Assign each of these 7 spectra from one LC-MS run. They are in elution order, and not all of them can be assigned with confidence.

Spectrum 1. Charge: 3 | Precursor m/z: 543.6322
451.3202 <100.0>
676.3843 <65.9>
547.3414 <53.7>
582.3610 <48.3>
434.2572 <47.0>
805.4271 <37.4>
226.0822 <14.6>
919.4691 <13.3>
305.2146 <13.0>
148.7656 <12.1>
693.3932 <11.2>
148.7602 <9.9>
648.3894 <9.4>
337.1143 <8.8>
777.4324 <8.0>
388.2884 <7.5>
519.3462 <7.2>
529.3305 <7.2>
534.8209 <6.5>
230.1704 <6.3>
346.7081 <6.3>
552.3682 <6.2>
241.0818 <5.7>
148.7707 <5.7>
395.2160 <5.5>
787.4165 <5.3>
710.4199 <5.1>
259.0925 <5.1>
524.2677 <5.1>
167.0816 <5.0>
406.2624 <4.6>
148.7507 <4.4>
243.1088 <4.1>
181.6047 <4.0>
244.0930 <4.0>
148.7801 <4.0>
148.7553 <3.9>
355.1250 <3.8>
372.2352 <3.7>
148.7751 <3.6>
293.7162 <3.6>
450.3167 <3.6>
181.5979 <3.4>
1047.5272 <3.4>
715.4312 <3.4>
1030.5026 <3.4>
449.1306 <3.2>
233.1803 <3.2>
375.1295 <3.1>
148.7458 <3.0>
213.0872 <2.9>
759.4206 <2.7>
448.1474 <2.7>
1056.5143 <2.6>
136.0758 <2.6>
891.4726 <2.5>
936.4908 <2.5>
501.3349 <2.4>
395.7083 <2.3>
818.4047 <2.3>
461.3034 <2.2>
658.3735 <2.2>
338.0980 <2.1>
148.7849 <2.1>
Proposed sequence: [TMTpro]-ELEENQMK[TMTpro] [0.99]
Backbone bonds with an ion: 7 of 7 | Protein: ATP-binding cassette sub-family F member 2 (Abcf2, Q99LE6)
Interpreted peaks:
451.3202 <100.0> y1
676.3843 <65.9> b3
547.3414 <53.7> b2
582.3610 <48.3> y2
434.2572 <47.0> b1
805.4271 <37.4> b4
226.0822 <14.6> internal EN-H2O
919.4691 <13.3> b5
305.2146 <13.0> cleaved tag
148.7656 <12.1> ?
693.3932 <11.2> y3-NH3
148.7602 <9.9> ?
648.3894 <9.4> a3
337.1143 <8.8> ?
777.4324 <8.0> a4
388.2884 <7.5> ?
519.3462 <7.2> a2
529.3305 <7.2> b2-H2O
534.8209 <6.5> ?
230.1704 <6.3> ?
346.7081 <6.3> ?
552.3682 <6.2> ?
241.0818 <5.7> internal EE-H2O
148.7707 <5.7> ?
395.2160 <5.5> ?
787.4165 <5.3> b4-H2O
710.4199 <5.1> y3
259.0925 <5.1> internal EE
524.2677 <5.1> ?
167.0816 <5.0> ?
406.2624 <4.6> a1
148.7507 <4.4> ?
243.1088 <4.1> internal NQ
181.6047 <4.0> ?
244.0930 <4.0> internal EN
148.7801 <4.0> ?
148.7553 <3.9> ?
355.1250 <3.8> ?
372.2352 <3.7> ?
148.7751 <3.6> ?
293.7162 <3.6> ?
450.3167 <3.6> ?
181.5979 <3.4> ?
1047.5272 <3.4> b6
715.4312 <3.4> ?
1030.5026 <3.4> b6-NH3
449.1306 <3.2> ?
233.1803 <3.2> ?
375.1295 <3.1> ?
148.7458 <3.0> ?
213.0872 <2.9> ?
759.4206 <2.7> ?
448.1474 <2.7> ?
1056.5143 <2.6> ?
136.0758 <2.6> ?
891.4726 <2.5> a5
936.4908 <2.5> ?
501.3349 <2.4> ?
395.7083 <2.3> ?
818.4047 <2.3> ?
461.3034 <2.2> ?
658.3735 <2.2> b3-H2O
338.0980 <2.1> ?
148.7849 <2.1> ?

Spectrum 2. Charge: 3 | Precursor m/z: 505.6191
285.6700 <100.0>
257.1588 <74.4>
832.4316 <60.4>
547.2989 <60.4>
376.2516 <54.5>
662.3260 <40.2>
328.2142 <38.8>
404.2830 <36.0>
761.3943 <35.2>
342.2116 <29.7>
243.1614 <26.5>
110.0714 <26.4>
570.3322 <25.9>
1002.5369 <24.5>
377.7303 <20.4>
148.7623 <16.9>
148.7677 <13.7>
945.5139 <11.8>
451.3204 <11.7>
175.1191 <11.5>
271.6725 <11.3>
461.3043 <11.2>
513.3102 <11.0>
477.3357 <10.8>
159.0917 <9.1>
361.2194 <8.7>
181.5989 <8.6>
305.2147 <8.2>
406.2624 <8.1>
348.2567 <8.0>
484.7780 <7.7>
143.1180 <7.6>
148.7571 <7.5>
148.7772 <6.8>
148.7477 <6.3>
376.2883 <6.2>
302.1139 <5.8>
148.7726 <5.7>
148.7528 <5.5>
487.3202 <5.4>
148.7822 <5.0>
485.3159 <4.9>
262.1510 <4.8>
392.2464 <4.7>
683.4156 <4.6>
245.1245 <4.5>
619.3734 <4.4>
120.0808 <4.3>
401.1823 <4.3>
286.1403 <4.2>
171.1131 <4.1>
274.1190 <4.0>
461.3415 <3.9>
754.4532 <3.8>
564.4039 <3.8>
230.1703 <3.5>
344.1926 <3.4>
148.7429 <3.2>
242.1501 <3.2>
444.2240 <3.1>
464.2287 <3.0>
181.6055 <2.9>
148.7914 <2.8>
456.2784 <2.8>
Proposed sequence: [TMTpro]-AHGLAVDWVSR [0.99]
Backbone bonds with an ion: 10 of 10 | Protein: Prolow-density lipoprotein receptor-related protein 1 (Lrp1, Q91ZX7)
Interpreted peaks:
285.6700 <100.0> b3++
257.1588 <74.4> b2++
832.4316 <60.4> y7
547.2989 <60.4> y4
376.2516 <54.5> b1
662.3260 <40.2> y5
328.2142 <38.8> ?
404.2830 <36.0> ?
761.3943 <35.2> y6
342.2116 <29.7> b4++
243.1614 <26.5> ?
110.0714 <26.4> immonium H
570.3322 <25.9> b3
1002.5369 <24.5> y9
377.7303 <20.4> b5++
148.7623 <16.9> ?
148.7677 <13.7> ?
945.5139 <11.8> y8
451.3204 <11.7> ?
175.1191 <11.5> y1
271.6725 <11.3> ?
461.3043 <11.2> ?
513.3102 <11.0> b2
477.3357 <10.8> ?
159.0917 <9.1> immonium W
361.2194 <8.7> y3
181.5989 <8.6> ?
305.2147 <8.2> cleaved tag
406.2624 <8.1> ?
348.2567 <8.0> a1
484.7780 <7.7> b7++
143.1180 <7.6> internal GL-CO
148.7571 <7.5> ?
148.7772 <6.8> ?
148.7477 <6.3> ?
376.2883 <6.2> ?
302.1139 <5.8> internal DW
148.7726 <5.7> ?
148.7528 <5.5> ?
487.3202 <5.4> ?
148.7822 <5.0> ?
485.3159 <4.9> a2
262.1510 <4.8> y2
392.2464 <4.7> ?
683.4156 <4.6> b4
245.1245 <4.5> y2-NH3
619.3734 <4.4> ?
120.0808 <4.3> ?
401.1823 <4.3> internal VDW
286.1403 <4.2> internal AVD
171.1131 <4.1> internal GL
274.1190 <4.0> internal DW-CO
461.3415 <3.9> ?
754.4532 <3.8> b5
564.4039 <3.8> ?
230.1703 <3.5> ?
344.1926 <3.4> y3-NH3
148.7429 <3.2> ?
242.1501 <3.2> internal GLA
444.2240 <3.1> ?
464.2287 <3.0> ?
181.6055 <2.9> ?
148.7914 <2.8> ?
456.2784 <2.8> ?

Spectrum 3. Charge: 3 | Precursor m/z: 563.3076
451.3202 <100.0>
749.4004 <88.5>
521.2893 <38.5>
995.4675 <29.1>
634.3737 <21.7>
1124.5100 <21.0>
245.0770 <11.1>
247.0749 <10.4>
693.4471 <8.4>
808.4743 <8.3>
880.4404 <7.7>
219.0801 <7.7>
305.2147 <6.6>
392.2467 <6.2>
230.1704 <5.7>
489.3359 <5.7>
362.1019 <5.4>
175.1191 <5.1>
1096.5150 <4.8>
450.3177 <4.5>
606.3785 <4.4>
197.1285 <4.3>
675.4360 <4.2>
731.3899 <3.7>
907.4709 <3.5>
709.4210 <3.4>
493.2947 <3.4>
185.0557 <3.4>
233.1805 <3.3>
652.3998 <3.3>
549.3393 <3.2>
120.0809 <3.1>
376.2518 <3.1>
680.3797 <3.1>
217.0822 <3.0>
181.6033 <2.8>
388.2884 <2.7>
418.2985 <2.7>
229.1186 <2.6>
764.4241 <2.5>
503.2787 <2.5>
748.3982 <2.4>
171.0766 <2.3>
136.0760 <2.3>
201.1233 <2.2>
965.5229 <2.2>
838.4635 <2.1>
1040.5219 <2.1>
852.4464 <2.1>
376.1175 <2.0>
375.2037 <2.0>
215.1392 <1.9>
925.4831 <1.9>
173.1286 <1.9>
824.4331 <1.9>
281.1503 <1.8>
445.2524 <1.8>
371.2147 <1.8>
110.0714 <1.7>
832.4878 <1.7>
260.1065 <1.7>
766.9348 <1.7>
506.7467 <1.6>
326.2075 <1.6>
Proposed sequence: [TMTpro]-SEIDMN[Deamidated]EIK[TMTpro] [0.99]
Backbone bonds with an ion: 8 of 8 | Protein: Annexin A1 (Anxa1, P10107)
Interpreted peaks:
451.3202 <100.0> y1
749.4004 <88.5> b4
521.2893 <38.5> b2
995.4675 <29.1> b6
634.3737 <21.7> b3
1124.5100 <21.0> b7
245.0770 <11.1> internal N[Deamidated]E
247.0749 <10.4> internal DM
693.4471 <8.4> y3
808.4743 <8.3> y4
880.4404 <7.7> b5
219.0801 <7.7> internal DM-CO
305.2147 <6.6> cleaved tag
392.2467 <6.2> b1
230.1704 <5.7> ?
489.3359 <5.7> ?
362.1019 <5.4> internal DMN[Deamidated]
175.1191 <5.1> ?
1096.5150 <4.8> a7
450.3177 <4.5> ?
606.3785 <4.4> a3
197.1285 <4.3> ?
675.4360 <4.2> y3-H2O
731.3899 <3.7> b4-H2O
907.4709 <3.5> ?
709.4210 <3.4> ?
493.2947 <3.4> a2
185.0557 <3.4> ?
233.1805 <3.3> ?
652.3998 <3.3> ?
549.3393 <3.2> ?
120.0809 <3.1> ?
376.2518 <3.1> ?
680.3797 <3.1> ?
217.0822 <3.0> internal N[Deamidated]E-CO
181.6033 <2.8> ?
388.2884 <2.7> ?
418.2985 <2.7> ?
229.1186 <2.6> internal ID
764.4241 <2.5> ?
503.2787 <2.5> b2-H2O
748.3982 <2.4> ?
171.0766 <2.3> ?
136.0760 <2.3> ?
201.1233 <2.2> internal ID-CO
965.5229 <2.2> ?
838.4635 <2.1> ?
1040.5219 <2.1> ?
852.4464 <2.1> a5
376.1175 <2.0> internal MN[Deamidated]E
375.2037 <2.0> ?
215.1392 <1.9> ?
925.4831 <1.9> ?
173.1286 <1.9> ?
824.4331 <1.9> ?
281.1503 <1.8> ?
445.2524 <1.8> ?
371.2147 <1.8> ?
110.0714 <1.7> ?
832.4878 <1.7> ?
260.1065 <1.7> ?
766.9348 <1.7> ?
506.7467 <1.6> ?
326.2075 <1.6> ?

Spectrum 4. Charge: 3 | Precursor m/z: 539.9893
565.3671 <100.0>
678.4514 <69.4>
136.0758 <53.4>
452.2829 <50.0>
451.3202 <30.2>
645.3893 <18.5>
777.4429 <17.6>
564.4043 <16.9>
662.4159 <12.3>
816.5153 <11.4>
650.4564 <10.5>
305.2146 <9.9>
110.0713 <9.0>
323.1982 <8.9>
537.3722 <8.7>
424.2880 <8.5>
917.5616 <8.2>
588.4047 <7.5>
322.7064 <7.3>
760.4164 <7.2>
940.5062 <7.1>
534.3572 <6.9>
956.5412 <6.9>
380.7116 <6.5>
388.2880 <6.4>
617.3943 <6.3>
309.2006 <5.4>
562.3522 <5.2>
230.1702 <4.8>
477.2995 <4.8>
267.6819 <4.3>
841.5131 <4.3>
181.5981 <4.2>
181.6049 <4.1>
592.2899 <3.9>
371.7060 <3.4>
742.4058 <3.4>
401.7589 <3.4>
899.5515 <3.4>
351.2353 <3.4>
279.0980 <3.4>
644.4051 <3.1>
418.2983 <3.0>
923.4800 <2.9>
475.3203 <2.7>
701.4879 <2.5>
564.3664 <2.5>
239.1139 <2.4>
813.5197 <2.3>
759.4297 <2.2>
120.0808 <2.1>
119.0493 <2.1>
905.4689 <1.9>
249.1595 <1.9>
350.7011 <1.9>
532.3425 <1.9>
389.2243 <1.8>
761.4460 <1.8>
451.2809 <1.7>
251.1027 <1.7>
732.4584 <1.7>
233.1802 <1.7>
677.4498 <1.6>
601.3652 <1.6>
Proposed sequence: [TMTpro]-FLLYDQT[Dehydrated]K[TMTpro] [0.90]
Backbone bonds with an ion: 7 of 7 | Protein: Polymerase delta-interacting protein 2 (Poldip2, Q91VA6)
Interpreted peaks:
565.3671 <100.0> b2
678.4514 <69.4> b3
136.0758 <53.4> immonium Y
452.2829 <50.0> b1
451.3202 <30.2> y1
645.3893 <18.5> y3-NH3
777.4429 <17.6> y4
564.4043 <16.9> ?
662.4159 <12.3> y3
816.5153 <11.4> ?
650.4564 <10.5> a3
305.2146 <9.9> cleaved tag
110.0713 <9.0> ?
323.1982 <8.9> y3-NH3++
537.3722 <8.7> a2
424.2880 <8.5> a1
917.5616 <8.2> ?
588.4047 <7.5> ?
322.7064 <7.3> y3-H2O++
760.4164 <7.2> y4-NH3
940.5062 <7.1> y5
534.3572 <6.9> y2
956.5412 <6.9> b5
380.7116 <6.5> y4-NH3++
388.2880 <6.4> ?
617.3943 <6.3> ?
309.2006 <5.4> ?
562.3522 <5.2> ?
230.1702 <4.8> ?
477.2995 <4.8> ?
267.6819 <4.3> y2++
841.5131 <4.3> b4
181.5981 <4.2> ?
181.6049 <4.1> ?
592.2899 <3.9> ?
371.7060 <3.4> ?
742.4058 <3.4> ?
401.7589 <3.4> ?
899.5515 <3.4> ?
351.2353 <3.4> ?
279.0980 <3.4> internal YD
644.4051 <3.1> y3-H2O
418.2983 <3.0> ?
923.4800 <2.9> y5-NH3
475.3203 <2.7> ?
701.4879 <2.5> ?
564.3664 <2.5> ?
239.1139 <2.4> ?
813.5197 <2.3> a4
759.4297 <2.2> y4-H2O
120.0808 <2.1> immonium F
119.0493 <2.1> ?
905.4689 <1.9> ?
249.1595 <1.9> ?
350.7011 <1.9> ?
532.3425 <1.9> ?
389.2243 <1.8> y4++
761.4460 <1.8> ?
451.2809 <1.7> ?
251.1027 <1.7> internal YD-CO
732.4584 <1.7> ?
233.1802 <1.7> ?
677.4498 <1.6> ?
601.3652 <1.6> ?

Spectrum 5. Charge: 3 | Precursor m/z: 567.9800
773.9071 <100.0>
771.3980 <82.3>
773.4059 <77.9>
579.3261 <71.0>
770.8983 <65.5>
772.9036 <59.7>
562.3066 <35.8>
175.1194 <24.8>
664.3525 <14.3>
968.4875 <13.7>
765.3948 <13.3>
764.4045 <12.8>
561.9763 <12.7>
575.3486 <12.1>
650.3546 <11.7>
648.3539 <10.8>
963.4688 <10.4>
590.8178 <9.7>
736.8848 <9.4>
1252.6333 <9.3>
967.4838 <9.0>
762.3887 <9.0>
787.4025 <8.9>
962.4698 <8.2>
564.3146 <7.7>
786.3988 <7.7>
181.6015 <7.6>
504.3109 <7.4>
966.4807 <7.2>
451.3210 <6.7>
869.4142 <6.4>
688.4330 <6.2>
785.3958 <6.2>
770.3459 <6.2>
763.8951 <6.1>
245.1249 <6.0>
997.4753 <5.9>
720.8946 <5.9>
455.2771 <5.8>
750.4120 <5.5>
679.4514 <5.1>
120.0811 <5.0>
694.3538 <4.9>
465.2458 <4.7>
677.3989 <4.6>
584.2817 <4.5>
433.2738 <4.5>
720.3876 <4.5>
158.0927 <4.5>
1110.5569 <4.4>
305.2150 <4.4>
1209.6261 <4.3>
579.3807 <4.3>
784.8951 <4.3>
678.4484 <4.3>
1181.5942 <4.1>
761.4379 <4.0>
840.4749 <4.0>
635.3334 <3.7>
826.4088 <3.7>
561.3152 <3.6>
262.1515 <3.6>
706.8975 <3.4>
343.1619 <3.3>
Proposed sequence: no reliable match

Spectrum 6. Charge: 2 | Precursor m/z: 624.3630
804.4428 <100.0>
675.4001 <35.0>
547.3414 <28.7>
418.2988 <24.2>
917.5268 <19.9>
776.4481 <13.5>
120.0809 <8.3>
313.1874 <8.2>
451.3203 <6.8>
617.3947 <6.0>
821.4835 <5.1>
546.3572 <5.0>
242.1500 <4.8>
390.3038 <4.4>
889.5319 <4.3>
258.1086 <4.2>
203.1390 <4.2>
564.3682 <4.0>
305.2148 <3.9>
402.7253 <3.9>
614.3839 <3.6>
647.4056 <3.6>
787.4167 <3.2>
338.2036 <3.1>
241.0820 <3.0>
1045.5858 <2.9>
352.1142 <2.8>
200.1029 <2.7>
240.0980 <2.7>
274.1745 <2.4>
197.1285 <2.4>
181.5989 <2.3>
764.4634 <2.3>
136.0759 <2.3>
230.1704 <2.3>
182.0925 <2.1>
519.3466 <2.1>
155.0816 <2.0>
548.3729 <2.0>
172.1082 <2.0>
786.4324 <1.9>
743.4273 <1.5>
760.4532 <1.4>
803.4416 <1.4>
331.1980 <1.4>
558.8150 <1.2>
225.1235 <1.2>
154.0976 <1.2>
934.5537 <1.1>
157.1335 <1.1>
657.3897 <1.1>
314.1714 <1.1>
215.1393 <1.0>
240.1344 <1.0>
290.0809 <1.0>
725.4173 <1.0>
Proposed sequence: [TMTpro]-LEQEIQAL [0.99]
Backbone bonds with an ion: 6 of 7 | Protein: PALM2-AKAP2 fusion protein (Pakap, O54931)
Interpreted peaks:
804.4428 <100.0> b4
675.4001 <35.0> b3
547.3414 <28.7> b2
418.2988 <24.2> b1
917.5268 <19.9> b5
776.4481 <13.5> a4
120.0809 <8.3> ?
313.1874 <8.2> y3-H2O
451.3203 <6.8> ?
617.3947 <6.0> ?
821.4835 <5.1> ?
546.3572 <5.0> ?
242.1500 <4.8> internal IQ
390.3038 <4.4> a1
889.5319 <4.3> a5
258.1086 <4.2> internal EQ
203.1390 <4.2> y2
564.3682 <4.0> ?
305.2148 <3.9> cleaved tag
402.7253 <3.9> ?
614.3839 <3.6> ?
647.4056 <3.6> a3
787.4167 <3.2> b4-NH3
338.2036 <3.1> ?
241.0820 <3.0> ?
1045.5858 <2.9> b6
352.1142 <2.8> ?
200.1029 <2.7> internal QA
240.0980 <2.7> internal EQ-H2O
274.1745 <2.4> ?
197.1285 <2.4> ?
181.5989 <2.3> ?
764.4634 <2.3> ?
136.0759 <2.3> ?
230.1704 <2.3> ?
182.0925 <2.1> ?
519.3466 <2.1> a2
155.0816 <2.0> ?
548.3729 <2.0> ?
172.1082 <2.0> internal QA-CO
786.4324 <1.9> b4-H2O
743.4273 <1.5> ?
760.4532 <1.4> ?
803.4416 <1.4> ?
331.1980 <1.4> y3
558.8150 <1.2> ?
225.1235 <1.2> ?
154.0976 <1.2> ?
934.5537 <1.1> ?
157.1335 <1.1> ?
657.3897 <1.1> b3-H2O
314.1714 <1.1> y3-NH3
215.1393 <1.0> ?
240.1344 <1.0> ?
290.0809 <1.0> ?
725.4173 <1.0> ?

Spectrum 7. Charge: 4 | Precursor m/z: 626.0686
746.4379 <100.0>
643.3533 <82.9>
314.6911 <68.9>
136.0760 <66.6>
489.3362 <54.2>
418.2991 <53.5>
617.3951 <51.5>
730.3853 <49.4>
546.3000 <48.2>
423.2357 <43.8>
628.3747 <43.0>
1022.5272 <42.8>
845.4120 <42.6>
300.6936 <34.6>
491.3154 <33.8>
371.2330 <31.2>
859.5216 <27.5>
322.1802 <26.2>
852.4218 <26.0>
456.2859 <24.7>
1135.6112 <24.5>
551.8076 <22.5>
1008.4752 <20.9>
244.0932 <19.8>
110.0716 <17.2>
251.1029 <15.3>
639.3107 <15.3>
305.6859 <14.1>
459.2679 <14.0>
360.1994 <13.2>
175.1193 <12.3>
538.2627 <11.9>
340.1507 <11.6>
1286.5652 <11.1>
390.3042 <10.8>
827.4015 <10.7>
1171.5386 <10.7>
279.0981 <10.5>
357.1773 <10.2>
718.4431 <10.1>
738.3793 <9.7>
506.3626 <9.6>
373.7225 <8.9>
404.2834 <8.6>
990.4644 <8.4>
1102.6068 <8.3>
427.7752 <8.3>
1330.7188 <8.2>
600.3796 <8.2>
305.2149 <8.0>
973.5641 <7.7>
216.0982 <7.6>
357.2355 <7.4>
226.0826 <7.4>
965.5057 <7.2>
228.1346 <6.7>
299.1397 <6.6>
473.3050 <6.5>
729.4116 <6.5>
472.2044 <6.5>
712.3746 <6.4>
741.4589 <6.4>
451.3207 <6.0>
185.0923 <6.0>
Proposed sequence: [TMTpro]-IAQELNELDYYDSPSVNAR [0.99]
Backbone bonds with an ion: 17 of 18 | Protein: Alpha-actinin-1 (Actn1, Q7TPR4)
Interpreted peaks:
746.4379 <100.0> b4
643.3533 <82.9> y6
314.6911 <68.9> ?
136.0760 <66.6> immonium Y
489.3362 <54.2> b2
418.2991 <53.5> b1
617.3951 <51.5> b3
730.3853 <49.4> y7
546.3000 <48.2> y5
423.2357 <43.8> ?
628.3747 <43.0> ?
1022.5272 <42.8> ?
845.4120 <42.6> y8
300.6936 <34.6> ?
491.3154 <33.8> ?
371.2330 <31.2> ?
859.5216 <27.5> b5
322.1802 <26.2> y6++
852.4218 <26.0> ?
456.2859 <24.7> ?
1135.6112 <24.5> ?
551.8076 <22.5> ?
1008.4752 <20.9> y9
244.0932 <19.8> internal NE
110.0716 <17.2> ?
251.1029 <15.3> internal DY-CO
639.3107 <15.3> ?
305.6859 <14.1> ?
459.2679 <14.0> y4
360.1994 <13.2> y3
175.1193 <12.3> y1
538.2627 <11.9> ?
340.1507 <11.6> ?
1286.5652 <11.1> y11
390.3042 <10.8> a1
827.4015 <10.7> y8-H2O
1171.5386 <10.7> y10
279.0981 <10.5> internal DY
357.1773 <10.2> internal ELN
718.4431 <10.1> a4
738.3793 <9.7> ?
506.3626 <9.6> ?
373.7225 <8.9> ?
404.2834 <8.6> ?
990.4644 <8.4> y9-H2O
1102.6068 <8.3> b7
427.7752 <8.3> ?
1330.7188 <8.2> b9
600.3796 <8.2> ?
305.2149 <8.0> cleaved tag
973.5641 <7.7> b6
216.0982 <7.6> internal NE-CO
357.2355 <7.4> ?
226.0826 <7.4> internal NE-H2O
965.5057 <7.2> ?
228.1346 <6.7> internal LN
299.1397 <6.6> ?
473.3050 <6.5> ?
729.4116 <6.5> b4-NH3
472.2044 <6.5> internal NELD
712.3746 <6.4> y7-H2O
741.4589 <6.4> ?
451.3207 <6.0> ?
185.0923 <6.0> internal SP

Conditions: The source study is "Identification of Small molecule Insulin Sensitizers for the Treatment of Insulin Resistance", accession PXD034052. The analysed material came from Mus musculus. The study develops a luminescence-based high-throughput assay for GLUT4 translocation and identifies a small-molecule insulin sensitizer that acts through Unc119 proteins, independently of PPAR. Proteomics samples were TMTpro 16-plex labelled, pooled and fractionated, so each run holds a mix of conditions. The sample: multiplex: pooled TMTpro-16plex channels of mixed experimental conditions. Cleavage enzyme: trypsin. Recorded with HCD fragmentation (instrument: Orbitrap Eclipse).